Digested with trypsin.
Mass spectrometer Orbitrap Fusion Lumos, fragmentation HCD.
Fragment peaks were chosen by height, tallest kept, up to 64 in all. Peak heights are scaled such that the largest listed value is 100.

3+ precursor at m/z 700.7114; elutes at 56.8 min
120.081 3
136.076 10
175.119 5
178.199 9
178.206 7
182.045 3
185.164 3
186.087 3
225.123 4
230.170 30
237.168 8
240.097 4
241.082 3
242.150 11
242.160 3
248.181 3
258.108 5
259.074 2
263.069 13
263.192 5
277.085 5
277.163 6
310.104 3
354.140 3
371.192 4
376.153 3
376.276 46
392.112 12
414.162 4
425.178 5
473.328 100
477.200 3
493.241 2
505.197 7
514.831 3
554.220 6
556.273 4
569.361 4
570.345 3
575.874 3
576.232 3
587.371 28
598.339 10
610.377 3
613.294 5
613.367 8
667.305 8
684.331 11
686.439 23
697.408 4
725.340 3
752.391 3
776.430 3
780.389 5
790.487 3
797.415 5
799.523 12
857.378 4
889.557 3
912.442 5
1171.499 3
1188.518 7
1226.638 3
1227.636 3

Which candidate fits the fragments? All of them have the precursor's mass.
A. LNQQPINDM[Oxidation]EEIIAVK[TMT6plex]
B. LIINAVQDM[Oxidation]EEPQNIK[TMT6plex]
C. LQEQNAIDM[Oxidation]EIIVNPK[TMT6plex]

Pick C, LQEQNAIDM[Oxidation]EIIVNPK[TMT6plex].

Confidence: 0.99
Matched peaks: internal NA 186.09 | b2-NH3 225.12 | whole tag 230.17 | y2++ 237.17 | internal QE-H2O 240.10 | b2 242.15 | internal QE 258.11 | internal M[Oxidation]E-H2O 259.07 | internal DM[Oxidation] 263.07 | internal M[Oxidation]E 277.09 | b3 371.19 | internal IDM[Oxidation] 376.15 | y1 376.28 | internal DM[Oxidation]E 392.11 | y2 473.33 | internal IDM[Oxidation]E 505.20 | y3-H2O 569.36 | y3-NH3 570.35 | y3 587.37 | b5 613.29 | b6-NH3 667.31 | b6 684.33 | y4 686.44 | b7-NH3 780.39 | b7 797.42 | y5 799.52 | b8 912.44 | b10-NH3 1171.50 | b10 1188.52